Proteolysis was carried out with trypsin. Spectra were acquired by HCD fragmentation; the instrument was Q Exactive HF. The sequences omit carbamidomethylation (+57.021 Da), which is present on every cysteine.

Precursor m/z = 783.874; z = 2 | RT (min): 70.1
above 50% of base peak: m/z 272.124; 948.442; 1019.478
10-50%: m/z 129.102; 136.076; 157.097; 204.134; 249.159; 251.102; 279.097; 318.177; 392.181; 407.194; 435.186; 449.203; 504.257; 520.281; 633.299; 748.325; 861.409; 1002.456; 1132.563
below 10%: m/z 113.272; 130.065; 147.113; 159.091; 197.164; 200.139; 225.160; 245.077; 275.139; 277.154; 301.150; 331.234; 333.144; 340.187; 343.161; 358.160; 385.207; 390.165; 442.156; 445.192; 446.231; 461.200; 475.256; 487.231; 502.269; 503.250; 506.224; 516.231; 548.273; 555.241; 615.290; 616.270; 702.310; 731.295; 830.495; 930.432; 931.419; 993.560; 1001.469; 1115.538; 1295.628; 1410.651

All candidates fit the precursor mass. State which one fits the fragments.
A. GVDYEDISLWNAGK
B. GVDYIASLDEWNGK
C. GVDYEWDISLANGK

Which one? B, GVDYIASLDEWNGK. The b and y ions that match come to 9 for A, 16 for B and 10 for C.

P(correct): 99%
Marked peaks: y(1) at 147.113, y(2) at 204.134, y(3) at 318.177, y(4) at 504.257, y(5) at 633.299, y(6) at 748.325, y(7) at 861.409, y(8) at 948.442, y(9) at 1019.478, y(10) at 1132.563, y(11) at 1295.628, y(12) at 1410.651, b(2) at 157.097, b(3) at 272.124, b(4) at 435.186, b(5) at 548.273, y(3)-NH3 at 301.150, y(4)-NH3 at 487.231, y(5)-H2O at 615.290, y(5)-NH3 at 616.270, y(6)-NH3 at 731.295, y(8)-H2O at 930.432, y(8)-NH3 at 931.419, y(9)-H2O at 1001.469, y(9)-NH3 at 1002.456, y(10)-NH3 at 1115.538, a(2) at 129.102, a(4) at 407.194, int(DE) at 245.077, int(YI-CO) at 249.159, int(DY-CO) at 251.102, int(YI) at 277.154, int(DY) at 279.097, int(LDE) at 358.160, int(DYI) at 392.181, int(SLDE) at 445.192, immonium Y at 136.076, immonium W at 159.091